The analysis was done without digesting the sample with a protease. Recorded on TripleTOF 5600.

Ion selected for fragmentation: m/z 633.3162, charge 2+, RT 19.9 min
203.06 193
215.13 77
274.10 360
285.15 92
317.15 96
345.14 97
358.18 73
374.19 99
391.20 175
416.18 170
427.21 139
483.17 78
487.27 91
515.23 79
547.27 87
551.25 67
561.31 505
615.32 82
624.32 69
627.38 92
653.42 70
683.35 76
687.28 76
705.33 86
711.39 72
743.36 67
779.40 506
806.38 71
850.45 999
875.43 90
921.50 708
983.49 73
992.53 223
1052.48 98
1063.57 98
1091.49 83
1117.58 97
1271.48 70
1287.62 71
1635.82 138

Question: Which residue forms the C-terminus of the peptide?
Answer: Residue: glutamate (E).

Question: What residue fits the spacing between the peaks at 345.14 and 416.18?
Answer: The gap comes to 71.04. The residue that fits is alanine (A), residue mass 71.04.

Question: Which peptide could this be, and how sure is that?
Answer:
1. SDAAAAFAGLSRE	99%

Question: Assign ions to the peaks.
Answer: 203.06: b2, 274.10: b3, 317.15: a4, 345.14: b4, 391.20: y3, 416.18: b5, 487.27: y4-NH3, 551.25: b12-NH3++, 561.31: y5, 615.32: y6-NH3, 624.32: parent-H2O++, 687.28: b8-H2O, 705.33: b8, 779.40: y7, 850.45: y8, 875.43: b10, 921.50: y9, 992.53: y10, 1063.57: y11

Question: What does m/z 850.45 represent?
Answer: The ion at m/z 850.45 is y8, corresponding to the last 8 residues (AFAGLSRE), charge 1+.

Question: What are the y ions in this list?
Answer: y3, y5, y7, y8, y9, y10 and y11.